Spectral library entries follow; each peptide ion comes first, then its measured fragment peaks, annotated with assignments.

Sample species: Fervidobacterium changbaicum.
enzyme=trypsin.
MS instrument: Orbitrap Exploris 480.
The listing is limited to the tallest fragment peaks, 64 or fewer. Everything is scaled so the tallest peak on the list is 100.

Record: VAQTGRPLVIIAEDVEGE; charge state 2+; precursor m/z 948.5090
120.08,10.9 | 130.05,8.6 y1-H2O | 133.04,6.4 | 136.08,6.3
143.12,6.3 a2 | 148.06,21.5 y1 | 169.06,9.6 | 171.11,6.7 b2
175.12,10.9 | 183.15,14.8 internal PL-CO | 185.13,9.2 internal IA | 187.11,15.9 internal DV-CO
201.09,12.5 internal AE | 201.12,6.8 | 205.08,12.8 y2 | 211.14,12.1 internal PL
215.10,11.8 internal DV | 226.55,71.2 | 226.58,6.4 | 227.17,6.2 internal II
229.12,15.4 | 229.15,21.2 | 245.08,8.6 internal ED | 298.10,11.6
299.17,8.6 b3 | 314.17,7.5 internal IAE | 316.11,45.2 y3-H2O | 326.13,6.3 internal EDV-H2O
334.12,13.7 y3 | 344.15,14.5 internal EDV | 387.19,8.1 | 415.18,14.0 y4-H2O
429.20,26.4 internal IAED | 433.19,6.4 y4 | 461.78,14.8 b9^2 | 504.32,7.9
518.32,37.1 b10^2 | 525.32,6.8 | 525.83,10.9 | 531.27,24.0
542.28,12.4 | 544.22,10.6 | 574.86,23.6 b11^2 | 610.38,20.6 b12^2
613.34,16.0 b6 | 823.47,16.5 b8 | 894.56,11.0 | 922.54,76.8 b9
1007.63,15.5 | 1035.63,100.0 b10 | 1120.71,18.9 a11 | 1121.74,16.3
1148.71,58.8 b11 | 1165.65,10.3 | 1185.54,7.2 | 1191.76,8.3 a12
1219.76,32.4 b12 | 1221.73,8.2 | 1348.80,18.3 b13 | 1349.79,19.1
1395.71,11.9 | 1463.82,61.2 b14 | 1562.91,14.4 | 1563.89,13.6
Reliability: 0.99

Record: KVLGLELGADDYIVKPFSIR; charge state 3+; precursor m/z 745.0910
120.08,9.1 imm F | 129.10,100.0 | 136.08,28.0 imm Y | 143.12,6.8 internal LG-CO
171.11,7.1 internal LG | 175.12,11.7 y1 | 183.15,37.6 | 185.16,4.6 internal VL-CO
189.09,7.4 | 197.17,11.2 | 207.10,28.1 | 210.16,4.2 b2-H2O
211.14,30.8 b2-NH3 | 213.16,4.6 internal VL | 215.14,8.6 internal LE-CO | 226.55,51.1
228.17,9.6 b2 | 243.14,5.1 internal LE | 284.20,4.7 internal LGL | 300.16,8.4 internal GLE
312.19,18.7 b6-NH3^2 | 323.24,7.0 b3-H2O | 341.25,5.9 b3 | 374.23,6.6 y6^2
399.22,6.1 | 404.15,5.2 | 413.24,9.4 internal LGLE | 417.24,29.9
481.28,6.7 | 526.33,4.3 | 561.83,6.8 y9^2 | 619.36,78.1 y5
740.89,17.4 y13^2 | 747.45,35.6 y6 | 753.49,5.9 b7 | 797.44,14.3 y14^2
846.52,46.7 y7 | 848.55,4.2 | 862.45,9.6 | 918.99,5.1
947.01,12.1 y17^2 | 948.55,5.8 | 959.59,11.2 y8 | 973.51,4.8
1003.55,10.8 y18^2 | 1004.57,4.1 | 1053.55,4.3 | 1072.57,7.2
1111.60,21.2 b11 | 1122.67,5.5 y9 | 1237.69,5.4 y10 | 1238.71,5.6
1274.67,16.7 b12 | 1276.64,5.7 | 1352.70,8.1 | 1353.73,5.8
1387.74,6.5 b13 | 1388.74,7.3 b13+i | 1423.76,4.6 y12 | 1480.78,20.1 y13
1481.76,14.4 | 1486.82,4.4 b14 | 1593.86,4.5 y14 | 1594.89,4.2
Reliability: 0.99

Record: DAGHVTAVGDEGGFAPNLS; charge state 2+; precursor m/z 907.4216
120.08,22.7 imm F | 121.09,4.8 imm F+i | 133.04,6.5 | 136.08,4.8
167.08,6.1 | 169.13,7.1 | 175.12,10.5 | 179.05,5.5
183.15,8.9 | 184.11,4.5 | 185.09,4.4 | 197.13,7.6
211.14,5.2 | 212.10,64.4 | 217.15,5.7 | 226.55,100.0
228.14,6.3 internal AVG | 229.15,16.9 | 258.09,6.1 | 272.07,5.7
276.10,8.5 | 280.12,3.8 | 280.16,9.3 | 297.19,8.8
325.19,31.2 internal PNL | 333.18,4.2 y3 | 353.16,5.0 a4 | 381.15,13.4 b4
381.21,7.9 | 413.20,13.0 y4-NH3 | 413.27,7.0 | 430.23,46.9 y4
480.22,14.4 b5 | 484.24,4.1 y5-NH3 | 492.25,4.2 | 501.27,5.3 y5
531.27,17.5 | 581.27,7.2 b6 | 634.29,10.6 b7-H2O | 652.30,14.2 b7
733.35,4.4 | 740.85,5.9 | 751.37,17.9 b8 | 774.35,5.9
808.41,4.4 b9 | 909.40,6.0 | 923.42,6.4 b10 | 973.45,5.3
1021.41,5.5 | 1052.47,8.2 b11 | 1070.51,5.3 | 1086.54,5.8
1087.53,8.2 | 1109.47,7.3 b12 | 1166.50,13.5 b13 | 1167.52,6.7
1198.52,6.1 | 1216.58,14.3 | 1217.57,11.4 | 1285.57,9.5
1313.58,18.5 b14 | 1384.61,34.8 b15 | 1400.67,7.8 | 1401.65,6.8
Reliability: 0.99